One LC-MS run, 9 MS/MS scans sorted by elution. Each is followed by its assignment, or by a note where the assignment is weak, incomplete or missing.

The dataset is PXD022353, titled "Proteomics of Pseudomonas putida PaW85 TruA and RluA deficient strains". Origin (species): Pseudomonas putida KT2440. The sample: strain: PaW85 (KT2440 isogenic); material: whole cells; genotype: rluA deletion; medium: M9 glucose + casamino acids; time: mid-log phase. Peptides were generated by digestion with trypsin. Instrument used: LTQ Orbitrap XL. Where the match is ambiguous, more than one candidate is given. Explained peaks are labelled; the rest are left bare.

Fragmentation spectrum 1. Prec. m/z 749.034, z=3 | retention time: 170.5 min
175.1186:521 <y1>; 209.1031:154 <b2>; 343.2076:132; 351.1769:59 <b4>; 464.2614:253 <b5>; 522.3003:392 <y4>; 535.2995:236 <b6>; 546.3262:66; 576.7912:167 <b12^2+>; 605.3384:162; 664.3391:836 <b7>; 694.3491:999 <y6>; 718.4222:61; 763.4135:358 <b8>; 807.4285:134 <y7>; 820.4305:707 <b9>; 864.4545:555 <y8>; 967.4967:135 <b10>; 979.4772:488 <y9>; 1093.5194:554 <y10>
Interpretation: HAAALAEVGFNANN[Deamidated]GIGDLYAR, probability 0.40

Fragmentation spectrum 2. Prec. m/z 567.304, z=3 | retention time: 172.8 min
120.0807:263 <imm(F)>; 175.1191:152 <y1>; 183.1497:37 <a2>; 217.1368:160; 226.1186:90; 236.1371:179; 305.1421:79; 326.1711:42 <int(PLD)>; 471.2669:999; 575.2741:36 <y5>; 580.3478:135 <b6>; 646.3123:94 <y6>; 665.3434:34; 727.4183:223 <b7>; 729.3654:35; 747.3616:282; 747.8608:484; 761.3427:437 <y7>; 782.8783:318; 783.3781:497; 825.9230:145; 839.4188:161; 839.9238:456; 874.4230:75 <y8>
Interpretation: LPQAAVFPLDADDVAR at M+2, probability 0.90

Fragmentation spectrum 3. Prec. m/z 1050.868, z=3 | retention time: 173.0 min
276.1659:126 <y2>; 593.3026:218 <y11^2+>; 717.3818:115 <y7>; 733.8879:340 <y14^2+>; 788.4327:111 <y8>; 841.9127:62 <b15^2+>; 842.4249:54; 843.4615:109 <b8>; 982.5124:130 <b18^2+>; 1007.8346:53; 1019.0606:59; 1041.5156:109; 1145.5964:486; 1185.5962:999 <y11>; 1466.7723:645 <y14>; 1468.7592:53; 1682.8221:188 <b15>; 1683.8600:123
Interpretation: KKVDETAAFLC[Carbamidomethyl]SQGFPALPYHAGLAAETR at M+2, probability 0.60

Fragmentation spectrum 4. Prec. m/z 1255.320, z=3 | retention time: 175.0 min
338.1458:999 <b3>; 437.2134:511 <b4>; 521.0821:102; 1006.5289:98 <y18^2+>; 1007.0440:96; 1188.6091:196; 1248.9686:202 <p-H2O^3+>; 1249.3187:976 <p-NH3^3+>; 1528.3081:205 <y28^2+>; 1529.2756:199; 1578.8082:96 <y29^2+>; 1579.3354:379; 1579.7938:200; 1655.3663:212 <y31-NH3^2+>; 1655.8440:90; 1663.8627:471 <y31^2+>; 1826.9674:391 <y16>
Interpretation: EAHVGLTGGTPNLIYIDGKPAQKLTNDNLVDELEK at M+1, probability 0.60

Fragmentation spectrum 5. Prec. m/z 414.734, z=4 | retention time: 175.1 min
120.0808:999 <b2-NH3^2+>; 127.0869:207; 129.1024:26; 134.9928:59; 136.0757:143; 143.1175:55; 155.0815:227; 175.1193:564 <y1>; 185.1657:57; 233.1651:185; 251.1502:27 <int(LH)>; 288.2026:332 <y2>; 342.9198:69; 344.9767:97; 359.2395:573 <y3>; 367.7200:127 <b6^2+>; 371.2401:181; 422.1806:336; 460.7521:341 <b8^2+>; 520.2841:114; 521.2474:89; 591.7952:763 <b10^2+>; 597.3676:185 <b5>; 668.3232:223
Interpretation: RVDLLHEGFDIALR at M+2, probability 0.70 / RVDLLHEGFDLALR at M+2, probability 0.30

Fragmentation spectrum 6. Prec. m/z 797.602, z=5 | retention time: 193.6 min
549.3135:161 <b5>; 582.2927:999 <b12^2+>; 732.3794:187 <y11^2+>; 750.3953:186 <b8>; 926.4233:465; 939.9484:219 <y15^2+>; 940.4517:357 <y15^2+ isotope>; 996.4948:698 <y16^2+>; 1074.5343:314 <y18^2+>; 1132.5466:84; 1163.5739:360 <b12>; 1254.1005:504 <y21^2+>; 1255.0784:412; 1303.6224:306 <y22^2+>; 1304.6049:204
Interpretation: HNLALGGSVENAIVVDEDGVLNEDGLRYEDEFVKHK at M+3, probability 0.90

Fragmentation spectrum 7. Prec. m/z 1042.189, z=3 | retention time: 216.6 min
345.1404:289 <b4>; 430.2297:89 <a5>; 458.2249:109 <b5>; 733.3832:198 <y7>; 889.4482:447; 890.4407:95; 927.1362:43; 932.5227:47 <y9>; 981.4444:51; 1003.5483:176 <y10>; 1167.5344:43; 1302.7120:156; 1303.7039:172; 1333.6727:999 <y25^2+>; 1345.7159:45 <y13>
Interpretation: ASGELPADFSEKAQAYINEVAAKGETIASR at M+1, probability 0.60

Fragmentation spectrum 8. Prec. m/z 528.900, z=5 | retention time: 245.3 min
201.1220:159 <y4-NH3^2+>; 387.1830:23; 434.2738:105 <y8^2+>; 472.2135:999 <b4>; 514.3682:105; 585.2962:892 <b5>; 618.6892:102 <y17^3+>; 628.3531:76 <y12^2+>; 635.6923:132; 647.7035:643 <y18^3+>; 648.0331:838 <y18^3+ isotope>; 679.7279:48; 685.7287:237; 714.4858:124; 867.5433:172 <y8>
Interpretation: RAEDLLSTLREVMGSLPVRPATVK at M+2, probability 0.90

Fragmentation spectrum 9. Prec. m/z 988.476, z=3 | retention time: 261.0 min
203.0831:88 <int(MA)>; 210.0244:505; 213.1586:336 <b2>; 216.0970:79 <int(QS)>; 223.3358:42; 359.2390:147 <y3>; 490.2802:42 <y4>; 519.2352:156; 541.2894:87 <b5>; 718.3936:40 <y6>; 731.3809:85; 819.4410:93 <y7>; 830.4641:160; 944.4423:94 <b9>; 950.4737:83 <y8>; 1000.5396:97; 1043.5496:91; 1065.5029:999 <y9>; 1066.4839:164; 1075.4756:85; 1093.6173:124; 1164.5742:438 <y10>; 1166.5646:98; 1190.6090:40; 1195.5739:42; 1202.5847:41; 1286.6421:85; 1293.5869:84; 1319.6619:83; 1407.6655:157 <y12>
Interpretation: LVEAQSNMAM[Oxidation]LTTFNEVDMTEVMALR at M+3, probability 0.70 / LVEAQSNM[Oxidation]AMLTTFNEVDMTEVMALR at M+3, probability 0.15